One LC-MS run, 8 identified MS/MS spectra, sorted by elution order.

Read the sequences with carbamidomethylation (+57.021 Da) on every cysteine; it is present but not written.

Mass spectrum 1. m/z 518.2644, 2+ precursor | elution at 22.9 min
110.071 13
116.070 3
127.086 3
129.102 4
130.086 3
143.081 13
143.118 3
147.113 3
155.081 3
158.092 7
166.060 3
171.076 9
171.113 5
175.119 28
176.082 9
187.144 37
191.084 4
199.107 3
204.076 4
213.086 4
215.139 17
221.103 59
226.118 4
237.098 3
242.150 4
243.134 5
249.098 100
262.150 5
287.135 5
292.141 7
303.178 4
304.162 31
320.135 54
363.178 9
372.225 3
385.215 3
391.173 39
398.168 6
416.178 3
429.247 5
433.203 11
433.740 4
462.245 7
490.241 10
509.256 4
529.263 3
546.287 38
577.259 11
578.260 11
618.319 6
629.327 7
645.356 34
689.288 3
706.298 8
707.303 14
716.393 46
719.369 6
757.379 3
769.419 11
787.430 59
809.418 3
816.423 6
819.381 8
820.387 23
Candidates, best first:
- [Gln->pyro-Glu]-QHAAVLEER: 0.99
PTMs: cyclisation to pyroglutamate on the N-terminus; Molecular formula: C44H70N14O15; Precursor error: -0.3 ppm; Share of listed intensity explained: 73%; Bond coverage: 7 of 8; Source protein: Bifunctional 3'-phosphoadenosine 5'-phosphosulfate synthase 2 (Papss2, O88428); Residues: 467-475; Order not fixed by the main ion series: Q1-H2
Fragment annotation: y1 (175.12), y2 (304.16), y3 (433.20), y4 (546.29), y5 (645.36), y6 (716.39), y7 (787.43), b2 (249.10), b3 (320.14), b4 (391.17), b5 (490.24), y1-NH3 (158.09), y2-NH3 (287.14), y3-NH3 (416.18), y4-NH3 (529.26), y7-H2O (769.42), y7-H2O²⁺ (385.22), a2 (221.10), a3 (292.14), a4 (363.18), a5 (462.25), prec-H2O²⁺ (509.26), int(AA) (143.08), int(AV-CO) (143.12), int(AV) (171.11), int(LE-CO) (215.14), int(AAV) (242.15), int(LE) (243.13), immonium H (110.07)

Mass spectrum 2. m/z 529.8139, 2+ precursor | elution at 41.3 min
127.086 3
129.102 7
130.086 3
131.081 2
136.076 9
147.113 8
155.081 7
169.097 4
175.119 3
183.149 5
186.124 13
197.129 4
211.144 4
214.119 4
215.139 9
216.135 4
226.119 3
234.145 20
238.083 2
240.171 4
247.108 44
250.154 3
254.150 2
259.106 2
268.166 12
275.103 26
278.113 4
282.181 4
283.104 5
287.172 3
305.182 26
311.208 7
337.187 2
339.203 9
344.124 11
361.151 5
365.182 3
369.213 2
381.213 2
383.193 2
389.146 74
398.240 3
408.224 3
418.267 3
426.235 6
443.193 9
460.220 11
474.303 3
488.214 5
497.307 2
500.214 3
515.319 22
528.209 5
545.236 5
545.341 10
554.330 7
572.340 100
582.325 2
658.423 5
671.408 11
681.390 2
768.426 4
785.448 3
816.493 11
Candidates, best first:
- EIGTLATVVR: 0.90
PTMs: none; Molecular formula: C46H83N13O15; Precursor error: +0.1 ppm; Share of listed intensity explained: 7%; Bond coverage: 5 of 9; Order not fixed by the main ion series: E1-I2, G3-T4, T7-V9
Fragment annotation: y1 (175.12), y4 (474.30), y5 (545.34), y6 (658.42), y8 (816.49), b4-H2O (383.19), a2 (215.14)

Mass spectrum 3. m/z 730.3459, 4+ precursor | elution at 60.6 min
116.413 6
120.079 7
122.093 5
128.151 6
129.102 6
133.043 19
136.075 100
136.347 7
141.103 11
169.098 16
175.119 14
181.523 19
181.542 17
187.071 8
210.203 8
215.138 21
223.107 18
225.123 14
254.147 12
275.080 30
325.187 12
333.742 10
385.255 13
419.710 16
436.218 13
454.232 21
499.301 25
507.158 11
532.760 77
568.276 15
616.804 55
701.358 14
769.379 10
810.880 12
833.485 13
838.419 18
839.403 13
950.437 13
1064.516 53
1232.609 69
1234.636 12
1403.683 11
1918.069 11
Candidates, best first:
- ELGATVESYVSYCGGLPAPEHSDNPLR: 0.90
PTMs: only the fixed ones; Molecular formula: C126H192N34O44S; Precursor error: -0.3 ppm; Share of listed intensity explained: 74%; Bond coverage: 9 of 26; Source protein: Alpha-aminoadipic semialdehyde synthase, mitochondrial (Aass, Q99K67); Residues: 621-647; Order not fixed by the main ion series: E1-Y9, V10-L16, P19-E20, S22-D23, P25-L26
Fragment annotation: y1 (175.12), y3 (385.26), y4 (499.30), y6 (701.36), y7 (838.42), y7²⁺ (419.71), y9 (1064.52), y9²⁺ (532.76), y10²⁺ (568.28), y11 (1232.61), y11²⁺ (616.80), b9 (950.44), b2-H2O (225.12), b5-H2O (454.23), b8-H2O (769.38), a2 (215.14), int(PA-CO) (141.10), int(PA) (169.10), int(CGG) (275.08), int(NPL) (325.19), immonium C(cam) (133.04), immonium Y (136.08)

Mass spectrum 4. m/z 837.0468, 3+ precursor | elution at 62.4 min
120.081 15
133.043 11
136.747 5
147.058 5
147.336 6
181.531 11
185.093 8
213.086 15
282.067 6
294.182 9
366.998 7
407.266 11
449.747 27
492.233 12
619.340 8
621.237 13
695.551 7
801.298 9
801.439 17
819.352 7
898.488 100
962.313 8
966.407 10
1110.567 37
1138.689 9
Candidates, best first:
- M[Oxidation]GFGPDPTFSSCVPDPPVISEEK: 0.90
PTMs: oxidation on M1; Molecular formula: C110H165N25O38S2; Precursor error: -0.1 ppm; Share of listed intensity explained: 77%; Bond coverage: 6 of 22; Source protein: Latent-transforming growth factor beta-binding protein 1 (Ltbp1, Q8CG19); Residues: 646-668; Order not fixed by the main ion series: M1-D6, P7-F9, S10-V13, P14-D15, P17-I19, S20-K23
Fragment annotation: y4 (492.23), y7 (801.44), y8 (898.49), y8²⁺ (449.75), y10 (1110.57), b6 (621.24), b9 (966.41), int(PD-CO) (185.09), int(PD) (213.09), int(PPV) (294.18), int(PPVI) (407.27), immonium F (120.08), immonium C(cam) (133.04)

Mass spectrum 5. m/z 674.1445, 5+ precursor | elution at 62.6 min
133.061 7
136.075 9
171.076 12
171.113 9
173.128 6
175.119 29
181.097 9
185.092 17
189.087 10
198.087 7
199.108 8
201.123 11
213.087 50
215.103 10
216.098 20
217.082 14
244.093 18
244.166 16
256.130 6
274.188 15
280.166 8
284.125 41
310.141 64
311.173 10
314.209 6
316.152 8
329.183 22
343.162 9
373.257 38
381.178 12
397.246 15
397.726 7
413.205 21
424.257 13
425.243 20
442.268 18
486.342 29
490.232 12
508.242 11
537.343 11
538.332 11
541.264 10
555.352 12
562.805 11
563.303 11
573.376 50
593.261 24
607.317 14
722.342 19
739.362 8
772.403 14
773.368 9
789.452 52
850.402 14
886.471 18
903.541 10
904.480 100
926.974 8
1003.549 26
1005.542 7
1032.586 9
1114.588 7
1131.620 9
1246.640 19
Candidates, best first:
- QSLILSTSQTTAPDAPPDPTVDQVDDTSIVVR: 0.99
PTMs: none; Molecular formula: C143H236N38O55; Precursor error: +0.7 ppm; Share of listed intensity explained: 83%; Bond coverage: 16 of 31; Source protein: Fibronectin (Fn1, P11276); Residues: 798-829; Order not fixed by the main ion series: Q1-S2, S6-A15, P16-D18, P19-V21, D26-T27
Fragment annotation: y1 (175.12), y2 (274.19), y3 (373.26), y4 (486.34), y5 (573.38), y7 (789.45), y8 (904.48), y9 (1003.55), y10 (1131.62), y11 (1246.64), y14²⁺ (772.40), y17²⁺ (926.97), b2 (216.10), b3 (329.18), b4 (442.27), b5 (555.35), y8-H2O (886.47), y10-NH3 (1114.59), b2-H2O (198.09), b3-H2O (311.17), b4-H2O (424.26), b4-NH3 (425.24), b5-H2O (537.34), b5-NH3 (538.33), int(ST-H2O) (171.08), int(PT-CO) (171.11), int(SL-CO) (173.13), int(PT-H2O) (181.10), int(PD-CO) (185.09), int(ST) (189.09), int(PT) (199.11), int(SL) (201.12), int(PD) (213.09), int(VD) (215.10), int(DT) (217.08), int(DQ) (244.09), int(APD) (284.13), int(PPD) (310.14), int(SLI) (314.21), int(TVD) (316.15), int(VDQ) (343.16), int(PDAP) (381.18), int(DPTV) (413.21), int(PPDPT) (508.24), int(PTVDQ) (541.26), int(PDAPPD) (593.26)

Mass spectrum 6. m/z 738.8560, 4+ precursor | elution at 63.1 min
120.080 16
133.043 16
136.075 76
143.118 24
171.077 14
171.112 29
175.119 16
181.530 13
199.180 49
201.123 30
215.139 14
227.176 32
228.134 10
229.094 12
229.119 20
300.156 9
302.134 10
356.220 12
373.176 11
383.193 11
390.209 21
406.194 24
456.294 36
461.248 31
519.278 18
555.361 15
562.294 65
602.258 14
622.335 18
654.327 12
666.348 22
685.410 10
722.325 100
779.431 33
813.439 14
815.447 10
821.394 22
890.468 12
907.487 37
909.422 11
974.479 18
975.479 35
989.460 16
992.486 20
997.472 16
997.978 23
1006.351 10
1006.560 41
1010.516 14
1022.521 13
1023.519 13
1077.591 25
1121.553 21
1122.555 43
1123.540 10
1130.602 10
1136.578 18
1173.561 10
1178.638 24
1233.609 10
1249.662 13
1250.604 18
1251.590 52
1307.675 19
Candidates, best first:
- LENNMLMLPSVRPEDAGTYVCTATNR: 0.90
PTMs: only the fixed ones; Molecular formula: C123H202N36O42S3; Precursor error: +0.3 ppm; Share of listed intensity explained: 29%; Bond coverage: 8 of 25; Source protein: Basement membrane-specific heparan sulfate proteoglycan core protein (Hspg2, Q05793); Residues: 2942-2967; Order not fixed by the main ion series: L1-M5, L6-L8, P9-Y19, T24-N25
Fragment annotation: y1 (175.12), y3 (390.21), y4 (461.25), y5 (562.29), y6 (722.33), y7 (821.39), y18²⁺ (997.47), b5 (602.26), a2 (215.14), immonium C(cam) (133.04), immonium Y (136.08), y18²⁺+i (997.98)

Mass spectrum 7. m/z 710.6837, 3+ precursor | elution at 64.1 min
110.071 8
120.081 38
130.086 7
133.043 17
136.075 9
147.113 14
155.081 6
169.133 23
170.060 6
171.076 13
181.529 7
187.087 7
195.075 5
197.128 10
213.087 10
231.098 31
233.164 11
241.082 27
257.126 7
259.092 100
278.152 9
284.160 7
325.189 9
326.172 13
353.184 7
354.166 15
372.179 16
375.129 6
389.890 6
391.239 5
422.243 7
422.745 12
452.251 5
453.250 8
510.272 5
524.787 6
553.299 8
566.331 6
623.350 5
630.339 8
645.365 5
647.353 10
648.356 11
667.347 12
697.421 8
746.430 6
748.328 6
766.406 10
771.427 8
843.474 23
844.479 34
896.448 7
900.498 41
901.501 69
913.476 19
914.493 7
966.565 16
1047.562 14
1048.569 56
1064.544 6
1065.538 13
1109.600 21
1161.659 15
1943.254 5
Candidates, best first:
- TGIQTSCLCPVFVNTGFTK: 0.90
PTMs: only the fixed ones; Molecular formula: C93H148N24O29S2; Precursor error: +0.3 ppm; Share of listed intensity explained: 17%; Bond coverage: 8 of 18; Source protein: 17-beta-hydroxysteroid dehydrogenase 13 (Hsd17b13, Q8VCR2); Residues: 209-227; Order not fixed by the main ion series: T1-C7, L8-C9, P10-V11, G16-T18
Fragment annotation: y1 (147.11), y4 (452.25), y5 (553.30), y6 (667.35), y7 (766.41), y8 (913.48), y10 (1109.60), b7 (748.33), y1-NH3 (130.09), y8-NH3 (896.45), immonium F (120.08), immonium C(cam) (133.04)
Looks chimeric with: EEIFGPVQQIMK, charge 2, m/z 709.87; its peaks: b2 (259.09), y2 (278.15), b3 (372.18), y3 (391.24), y5 (647.35), y7 (843.47), y8 (900.50), y9 (1047.56)

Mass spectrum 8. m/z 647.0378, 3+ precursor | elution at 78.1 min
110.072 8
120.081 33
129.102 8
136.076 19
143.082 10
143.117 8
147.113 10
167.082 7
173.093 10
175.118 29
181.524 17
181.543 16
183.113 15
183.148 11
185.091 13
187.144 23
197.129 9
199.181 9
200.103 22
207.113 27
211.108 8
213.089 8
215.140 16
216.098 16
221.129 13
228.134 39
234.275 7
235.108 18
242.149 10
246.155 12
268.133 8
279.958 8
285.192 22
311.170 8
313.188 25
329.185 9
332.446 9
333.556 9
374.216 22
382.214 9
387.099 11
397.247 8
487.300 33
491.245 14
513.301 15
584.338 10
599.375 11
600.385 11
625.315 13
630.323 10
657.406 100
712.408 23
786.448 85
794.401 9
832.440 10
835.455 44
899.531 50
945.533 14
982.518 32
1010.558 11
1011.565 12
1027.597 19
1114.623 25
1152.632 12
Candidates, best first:
- LNLTAAQLSQLEGLLQAR: 0.98
PTMs: none; Molecular formula: C84H147N25O27; Precursor error: +0.9 ppm; Share of listed intensity explained: 55%; Bond coverage: 13 of 17; Source protein: EMILIN-1 (Emilin1, Q99K41); Residues: 561-578; Order not fixed by the main ion series: L1-N2, L3-A5, Q7-L8
Fragment annotation: y1 (175.12), y2 (246.16), y3 (374.22), y4 (487.30), y5 (600.39), y6 (657.41), y7 (786.45), y8 (899.53), y9 (1027.60), y10 (1114.62), b2 (228.13), b5 (513.30), b6 (584.34), y9-NH3 (1010.56), b2-NH3 (211.11), int(AA) (143.08), int(TA) (173.09), int(LT-CO) (187.14), int(LT-H2O) (197.13), int(AQ) (200.10), int(LT) (215.14), int(SQ) (216.10), int(QL) (242.15), int(NLT-H2O) (311.17), int(AQL) (313.19), int(NLT) (329.19), y9-NH3+i (1011.57)

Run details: Species of origin: Mus musculus. Experimental condition: material: liver extracellular matrix scaffold; genotype: wild type (Mfap2+/+ littermate); treatment: carbon tetrachloride (CCl4) injection; time: 8 weeks of CCl4; extract: decellularized insoluble matrix, in-solution digest. Protease: trypsin. MS instrument: LTQ Orbitrap Elite | fragmentation: HCD.